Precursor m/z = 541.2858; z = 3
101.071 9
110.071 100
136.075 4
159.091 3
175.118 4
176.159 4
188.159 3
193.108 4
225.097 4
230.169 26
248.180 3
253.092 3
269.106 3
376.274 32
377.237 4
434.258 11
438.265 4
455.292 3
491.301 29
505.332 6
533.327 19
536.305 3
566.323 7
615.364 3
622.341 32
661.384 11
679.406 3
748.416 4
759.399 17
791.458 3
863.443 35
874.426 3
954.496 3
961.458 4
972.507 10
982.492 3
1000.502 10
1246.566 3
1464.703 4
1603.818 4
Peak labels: 110.071 (immonium H) | 863.443 (b6) | 376.274 (y1) | 622.341 (y3) | 491.301 (y2) | 230.169 (whole tag) | 533.327 (b3) | 759.399 (y4) | 661.384 (b4) | 434.258 (b2) | 972.507 (a7) | 1000.502 (b7) | 101.071 (immonium Q) | 505.332 (a3) | 377.237 (b1) | 748.416 (b5) | 961.458 (y6) | 225.097 (int. DH-CO) | 253.092 (int. DH) | 1246.566 (b9) | 269.106 (int. HM) | 874.426 (y5) | 982.492 (b7-H2O)
Assignment: [TMT6plex]-FGVQSDHMDK[TMT6plex], probability 99%
Modifications: a TMT 6/10/11-plex tag on the N-terminus and a TMT 6/10/11-plex tag on K10
Formula: C65[13C]8H114N16[15N]2O21S
Precursor mass error: +1.2 ppm
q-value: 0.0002
Measured neutral mass: 1620.836 Da

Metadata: Sample source (organism): Nematostella vectensis. Proteins were cut into peptides with trypsin. The measurements were made on Q Exactive.